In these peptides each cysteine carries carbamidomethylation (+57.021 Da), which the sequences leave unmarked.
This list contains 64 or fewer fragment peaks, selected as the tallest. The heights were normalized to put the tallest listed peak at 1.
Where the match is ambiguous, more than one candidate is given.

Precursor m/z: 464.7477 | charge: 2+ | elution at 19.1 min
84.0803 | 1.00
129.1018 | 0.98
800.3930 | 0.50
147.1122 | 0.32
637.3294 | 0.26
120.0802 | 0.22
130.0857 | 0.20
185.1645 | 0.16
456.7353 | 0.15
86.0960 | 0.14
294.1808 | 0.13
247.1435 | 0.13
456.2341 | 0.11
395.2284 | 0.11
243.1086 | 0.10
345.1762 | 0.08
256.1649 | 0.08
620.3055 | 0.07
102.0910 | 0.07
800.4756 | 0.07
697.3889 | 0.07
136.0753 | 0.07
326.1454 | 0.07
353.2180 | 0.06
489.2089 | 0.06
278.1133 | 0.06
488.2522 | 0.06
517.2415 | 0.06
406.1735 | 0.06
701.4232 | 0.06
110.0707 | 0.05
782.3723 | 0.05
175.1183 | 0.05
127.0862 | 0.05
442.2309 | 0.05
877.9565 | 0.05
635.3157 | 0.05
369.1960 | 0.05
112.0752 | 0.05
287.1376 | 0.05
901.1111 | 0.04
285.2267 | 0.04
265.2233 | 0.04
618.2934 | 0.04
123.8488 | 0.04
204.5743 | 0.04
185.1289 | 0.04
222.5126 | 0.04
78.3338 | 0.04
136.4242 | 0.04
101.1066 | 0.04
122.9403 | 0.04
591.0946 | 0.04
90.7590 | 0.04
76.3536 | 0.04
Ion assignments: 147.1122 y1 | 294.1808 y2 | 395.2284 y3 | 637.3294 y5 | 800.3930 y6 | 635.3157 b5 | 129.1018 y1-H2O | 130.0857 y1-NH3 | 620.3055 y5-NH3 | 517.2415 b4-NH3 | 618.2934 b5-NH3 | 101.1066 a1 | 456.2341 prec-NH3^2+ | 406.1735 int. YNQ | 84.0803 immonium K-NH3 | 120.0802 immonium F | 136.0753 immonium Y
Best candidate: KYNQTFK (firm, 99%)
PTMs: none | Molecular formula: C43H65N11O12 | Monoisotopic mass: 927.4814 Da | Error: -0.6 ppm | Matched intensity: 64% | Bond coverage: 5 of 6 | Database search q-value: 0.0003 | Organism: Prevotella intermedia | Neutral mass: 927.481 Da | Residues the ladder does not order: N3-Q4

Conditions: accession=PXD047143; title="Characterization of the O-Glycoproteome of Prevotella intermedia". Sample source (organism): Prevotella intermedia ATCC 25611 = DSM 20706. Proteins were subjected to digestion with trypsin. The instrument used was Orbitrap Fusion Lumos.